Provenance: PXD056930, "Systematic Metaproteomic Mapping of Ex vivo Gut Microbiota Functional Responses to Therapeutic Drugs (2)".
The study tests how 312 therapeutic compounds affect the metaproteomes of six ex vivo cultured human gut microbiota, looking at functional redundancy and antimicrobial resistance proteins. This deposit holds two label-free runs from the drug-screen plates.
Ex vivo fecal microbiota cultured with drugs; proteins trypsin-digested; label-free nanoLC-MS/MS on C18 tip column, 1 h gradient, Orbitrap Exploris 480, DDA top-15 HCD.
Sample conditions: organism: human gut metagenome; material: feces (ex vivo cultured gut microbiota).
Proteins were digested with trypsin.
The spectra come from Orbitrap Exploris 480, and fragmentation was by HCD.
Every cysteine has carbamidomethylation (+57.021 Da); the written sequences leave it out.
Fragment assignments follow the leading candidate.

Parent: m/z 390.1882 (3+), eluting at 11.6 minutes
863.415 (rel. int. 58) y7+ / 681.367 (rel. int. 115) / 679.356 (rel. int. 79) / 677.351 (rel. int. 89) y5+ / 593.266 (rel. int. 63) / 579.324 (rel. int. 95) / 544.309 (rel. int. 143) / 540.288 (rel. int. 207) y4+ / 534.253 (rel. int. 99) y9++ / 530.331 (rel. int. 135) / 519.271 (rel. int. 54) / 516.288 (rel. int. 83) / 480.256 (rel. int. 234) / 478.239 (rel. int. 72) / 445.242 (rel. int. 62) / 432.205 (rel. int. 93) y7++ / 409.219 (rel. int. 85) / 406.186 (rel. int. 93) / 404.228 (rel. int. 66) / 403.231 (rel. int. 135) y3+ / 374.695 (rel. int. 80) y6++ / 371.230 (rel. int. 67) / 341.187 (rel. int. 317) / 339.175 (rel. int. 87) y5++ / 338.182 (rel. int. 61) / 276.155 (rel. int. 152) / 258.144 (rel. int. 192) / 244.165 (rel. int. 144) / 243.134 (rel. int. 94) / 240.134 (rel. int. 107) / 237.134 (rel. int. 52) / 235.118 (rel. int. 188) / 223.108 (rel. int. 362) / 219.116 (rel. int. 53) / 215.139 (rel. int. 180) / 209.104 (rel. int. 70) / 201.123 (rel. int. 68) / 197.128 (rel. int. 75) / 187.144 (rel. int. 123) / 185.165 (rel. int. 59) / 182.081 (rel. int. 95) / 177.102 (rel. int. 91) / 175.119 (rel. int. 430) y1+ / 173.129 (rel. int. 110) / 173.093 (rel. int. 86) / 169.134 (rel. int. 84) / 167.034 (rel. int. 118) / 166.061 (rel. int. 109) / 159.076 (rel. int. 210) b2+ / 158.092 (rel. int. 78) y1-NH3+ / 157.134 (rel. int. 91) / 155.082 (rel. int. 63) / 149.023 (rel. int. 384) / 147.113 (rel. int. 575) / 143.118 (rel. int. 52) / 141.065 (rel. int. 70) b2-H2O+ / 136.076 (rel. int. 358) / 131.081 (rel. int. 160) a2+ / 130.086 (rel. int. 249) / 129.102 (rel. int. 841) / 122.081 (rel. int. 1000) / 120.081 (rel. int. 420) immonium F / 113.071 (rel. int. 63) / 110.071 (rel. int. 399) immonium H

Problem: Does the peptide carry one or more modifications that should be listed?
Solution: No, there is none to report.

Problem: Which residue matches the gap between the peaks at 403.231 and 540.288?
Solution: Taking the difference yields 137.057, in agreement with histidine (H), residue mass 137.059.

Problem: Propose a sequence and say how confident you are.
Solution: TGFDAHHVER [near certain, 99%]

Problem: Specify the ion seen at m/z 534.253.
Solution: The identity of the m/z 534.253 peak is y9++: the last 9 residues (GFDAHHVER), charge 2+.

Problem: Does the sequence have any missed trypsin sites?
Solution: There are none.

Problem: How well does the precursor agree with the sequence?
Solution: Theoretical m/z = 390.1880, thus error = +0.6 ppm.